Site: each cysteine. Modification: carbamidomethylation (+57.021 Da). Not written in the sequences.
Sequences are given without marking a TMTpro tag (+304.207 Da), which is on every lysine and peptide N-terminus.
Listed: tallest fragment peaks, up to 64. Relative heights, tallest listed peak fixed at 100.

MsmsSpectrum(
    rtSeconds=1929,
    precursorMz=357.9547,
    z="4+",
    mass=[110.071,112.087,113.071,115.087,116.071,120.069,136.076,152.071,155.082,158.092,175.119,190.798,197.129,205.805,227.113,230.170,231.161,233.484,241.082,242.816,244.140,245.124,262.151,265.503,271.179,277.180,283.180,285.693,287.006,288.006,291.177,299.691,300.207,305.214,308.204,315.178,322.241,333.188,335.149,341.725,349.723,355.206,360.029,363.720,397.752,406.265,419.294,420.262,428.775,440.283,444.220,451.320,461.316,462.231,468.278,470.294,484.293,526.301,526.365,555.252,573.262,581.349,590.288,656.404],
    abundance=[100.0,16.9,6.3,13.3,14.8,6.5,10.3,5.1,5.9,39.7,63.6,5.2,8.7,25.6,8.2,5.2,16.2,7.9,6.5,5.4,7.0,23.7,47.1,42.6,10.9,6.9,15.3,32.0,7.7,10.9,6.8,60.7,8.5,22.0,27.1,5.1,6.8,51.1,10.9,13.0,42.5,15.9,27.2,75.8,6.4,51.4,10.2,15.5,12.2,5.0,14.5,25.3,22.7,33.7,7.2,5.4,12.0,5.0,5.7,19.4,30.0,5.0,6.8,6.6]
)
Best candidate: RHQLQEASR, confident, 99%
Mods: only the fixed ones | Elemental formula: C53[13C]7H102N20[15N]2O18 | Theoretical neutral mass: 1427.7918 Da | Error: -1.5 ppm | Explained intensity: 56% | Protein: Clustered mitochondria protein homolog (CLUH, O75153) | Position in protein: 1263-1271 | Organism: Homo sapiens | Residues the ladder does not order: none
Annotation:
ion	m/z
imm H	110.071
imm R-NH3	112.087
y1-NH3	158.092
y1	175.119
b1(2+)	231.161
b3(3+)	242.816
y2-H2O	244.140
y2-NH3	245.124
y2	262.151
b2-NH3(2+)	291.177
b2(2+)	299.691
whole tag	305.214
y3-H2O	315.178
y3	333.188
b3-NH3(2+)	355.206
b3(2+)	363.720
b4(2+)	420.262
y4-H2O	444.220
b1	461.316
y4	462.231
b5(2+)	484.293
y5-NH3	573.262
b2-NH3	581.349
y5	590.288

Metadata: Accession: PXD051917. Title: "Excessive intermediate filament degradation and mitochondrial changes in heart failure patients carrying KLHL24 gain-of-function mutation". The biological source of the sample is Homo sapiens. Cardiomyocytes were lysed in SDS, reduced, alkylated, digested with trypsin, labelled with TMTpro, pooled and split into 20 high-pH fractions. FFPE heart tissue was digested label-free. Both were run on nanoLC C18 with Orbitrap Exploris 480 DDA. The proteins had been digested by trypsin. These are HCD spectra acquired on Orbitrap Exploris 480.